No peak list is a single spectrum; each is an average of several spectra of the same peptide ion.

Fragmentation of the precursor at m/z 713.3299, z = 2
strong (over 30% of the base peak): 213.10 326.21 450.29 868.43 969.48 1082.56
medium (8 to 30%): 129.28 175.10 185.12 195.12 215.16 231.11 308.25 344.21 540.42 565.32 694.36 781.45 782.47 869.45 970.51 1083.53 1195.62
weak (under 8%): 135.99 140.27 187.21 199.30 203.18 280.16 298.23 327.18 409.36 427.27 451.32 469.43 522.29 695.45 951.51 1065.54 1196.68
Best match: ETILTSSEDGSMR
ID confidence: 99%
Mods: none
Chemical formula: C56H96N16O25S
Calculated monoisotopic mass: 1424.6453 Da
Explained intensity: 82%
Bond coverage: 9 of 12
Order not fixed by the main ion series: E1-T2, G10-M12
What each peak is: y1 (175.10); a2 (203.18); b2-H2O (213.10); b2 (231.11); b3-H2O (326.21); b3 (344.21); y4 (450.29); y4 M+1 (451.32); b5-H2O (540.42); y5 (565.32); y6 (694.36); y7 (781.45); y7 M+1 (782.47); y8 (868.43); y8 M+1 (869.45); y9-H2O (951.51); y9 (969.48); y9 M+1 (970.51); y10-NH3 (1065.54); y10 (1082.56); y10 M+1 (1083.53); y11 (1195.62); y11 M+1 (1196.68)

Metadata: Organism: Zea mays. Note that fragmentation was by HCD. MS2 resolution: low (0.5 m/z tolerance).